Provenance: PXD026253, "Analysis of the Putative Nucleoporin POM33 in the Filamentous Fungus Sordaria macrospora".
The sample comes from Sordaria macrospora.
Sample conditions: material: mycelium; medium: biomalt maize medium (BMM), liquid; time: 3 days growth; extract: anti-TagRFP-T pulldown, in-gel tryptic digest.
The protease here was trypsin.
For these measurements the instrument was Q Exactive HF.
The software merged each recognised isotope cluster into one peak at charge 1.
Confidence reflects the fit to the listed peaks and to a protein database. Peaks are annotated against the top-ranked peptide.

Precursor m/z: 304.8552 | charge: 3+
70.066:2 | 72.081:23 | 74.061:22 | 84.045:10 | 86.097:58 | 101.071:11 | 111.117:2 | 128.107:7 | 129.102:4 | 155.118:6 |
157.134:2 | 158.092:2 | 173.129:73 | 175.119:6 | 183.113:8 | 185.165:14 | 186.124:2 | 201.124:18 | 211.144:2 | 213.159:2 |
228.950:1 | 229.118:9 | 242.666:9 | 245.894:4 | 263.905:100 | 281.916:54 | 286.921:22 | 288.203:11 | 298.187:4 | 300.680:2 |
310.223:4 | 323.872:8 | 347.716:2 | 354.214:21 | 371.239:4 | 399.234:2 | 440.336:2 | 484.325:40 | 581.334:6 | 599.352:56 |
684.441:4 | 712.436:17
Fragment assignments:
m/z 175.119: y1+
m/z 371.239: y3+
m/z 186.124: y3++
m/z 484.325: y4+
m/z 242.666: y4++
m/z 712.436: y6+
m/z 201.124: b2+
m/z 158.092: y1-NH3+
m/z 354.214: y3-NH3+
m/z 347.716: y6-H2O++
m/z 183.113: b2-H2O+
m/z 173.129: a2+
m/z 211.144: LP internal
m/z 229.118: LD internal
m/z 70.066: imm. P
m/z 72.081: imm. V
m/z 86.097: imm. L/I
Plausible peptides: {"SLDILPVR": "95%"}
Modified residues: none | Formula: C41H73N11O12 | Calculated monoisotopic mass: 911.5440 Da | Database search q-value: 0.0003